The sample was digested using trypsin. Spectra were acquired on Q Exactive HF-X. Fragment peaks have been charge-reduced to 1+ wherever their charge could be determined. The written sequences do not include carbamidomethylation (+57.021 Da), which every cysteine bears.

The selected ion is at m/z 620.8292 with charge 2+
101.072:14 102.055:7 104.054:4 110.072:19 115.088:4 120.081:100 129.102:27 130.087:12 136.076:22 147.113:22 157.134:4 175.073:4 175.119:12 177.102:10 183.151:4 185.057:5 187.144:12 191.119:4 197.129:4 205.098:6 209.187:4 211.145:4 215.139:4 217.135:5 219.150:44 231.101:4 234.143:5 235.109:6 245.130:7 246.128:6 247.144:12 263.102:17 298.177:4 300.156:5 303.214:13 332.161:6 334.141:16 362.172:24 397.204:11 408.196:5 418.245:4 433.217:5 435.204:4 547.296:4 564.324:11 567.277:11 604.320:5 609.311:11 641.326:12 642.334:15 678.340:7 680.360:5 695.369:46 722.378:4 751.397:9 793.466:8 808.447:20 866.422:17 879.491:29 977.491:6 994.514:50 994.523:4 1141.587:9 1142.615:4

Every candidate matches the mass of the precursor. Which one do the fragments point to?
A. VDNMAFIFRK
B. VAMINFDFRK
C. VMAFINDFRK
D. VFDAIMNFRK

D, namely VFDAIMNFRK. Number of matched b and y ions: 3 for A, 3 for B, 3 for C and 10 for D.

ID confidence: 99%
Marked peaks: 104.054 (imm. M) | 120.081 (imm. F) | 129.102 (y1-H2O) | 130.087 (y1-NH3) | 147.113 (y1) | 219.150 (a2) | 235.109 (int(FD-CO)) | 247.144 (b2) | 263.102 (int(FD)) | 300.156 (int(DAI)) | 303.214 (y2) | 334.141 (int(FDA)) | 362.172 (b3) | 547.296 (y4-NH3) | 564.324 (y4) | 678.340 (y5-NH3) | 695.369 (y5) | 808.447 (y6) | 879.491 (y7) | 977.491 (y8-NH3) | 994.514 (y8) | 1141.587 (y9)